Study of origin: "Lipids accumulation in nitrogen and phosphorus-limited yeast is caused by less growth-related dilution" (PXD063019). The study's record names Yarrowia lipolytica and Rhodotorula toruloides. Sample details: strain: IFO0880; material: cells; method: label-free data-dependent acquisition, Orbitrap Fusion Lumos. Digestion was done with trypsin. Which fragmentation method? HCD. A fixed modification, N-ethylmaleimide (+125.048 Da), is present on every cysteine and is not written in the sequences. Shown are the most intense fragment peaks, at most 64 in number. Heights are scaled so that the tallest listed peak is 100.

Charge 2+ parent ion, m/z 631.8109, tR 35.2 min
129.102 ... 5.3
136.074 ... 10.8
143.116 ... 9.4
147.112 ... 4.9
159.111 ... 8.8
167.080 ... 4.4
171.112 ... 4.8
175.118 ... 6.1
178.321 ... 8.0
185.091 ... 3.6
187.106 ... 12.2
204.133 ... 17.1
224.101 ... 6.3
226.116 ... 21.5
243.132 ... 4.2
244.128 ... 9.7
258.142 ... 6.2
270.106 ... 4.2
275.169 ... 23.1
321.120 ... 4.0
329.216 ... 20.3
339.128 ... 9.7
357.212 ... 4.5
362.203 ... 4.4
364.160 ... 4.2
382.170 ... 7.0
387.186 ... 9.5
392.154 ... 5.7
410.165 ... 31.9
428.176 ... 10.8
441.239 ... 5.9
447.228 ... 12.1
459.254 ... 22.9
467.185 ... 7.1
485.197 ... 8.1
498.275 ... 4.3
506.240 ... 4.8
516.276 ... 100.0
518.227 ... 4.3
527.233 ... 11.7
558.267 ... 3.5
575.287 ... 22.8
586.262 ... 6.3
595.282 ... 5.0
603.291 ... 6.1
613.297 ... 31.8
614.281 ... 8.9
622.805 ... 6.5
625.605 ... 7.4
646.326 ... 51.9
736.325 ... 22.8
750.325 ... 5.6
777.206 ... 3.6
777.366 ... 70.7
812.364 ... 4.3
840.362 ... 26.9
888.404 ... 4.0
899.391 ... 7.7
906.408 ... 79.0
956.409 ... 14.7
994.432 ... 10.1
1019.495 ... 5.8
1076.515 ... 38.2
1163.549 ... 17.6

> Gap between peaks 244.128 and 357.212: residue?
That is a gap of 113.084, so it matches leucine or isoleucine (L/I) (residue mass 113.084).

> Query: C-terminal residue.
That is arginine (R).

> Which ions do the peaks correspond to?
mz,ion
906.408,y8
777.366,y7
646.326,y6
1076.515,y10
575.287,y5
226.116,b3-H2O
329.216,a4
1163.549,y11
187.106,b2
447.228,y4
244.128,b3
387.186,internal SGLE
143.116,internal GL-CO
159.111,a2
622.805,parent-H2O²⁺
258.142,internal SGL
175.118,y1
1019.495,y9
171.112,internal GL
357.212,b4
243.132,internal LE
888.404,y8-H2O
558.267,y5-NH3

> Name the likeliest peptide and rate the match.
VSGLEMAQNSAR
Reliability: very strong

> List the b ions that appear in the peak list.
b2, b3 and b4.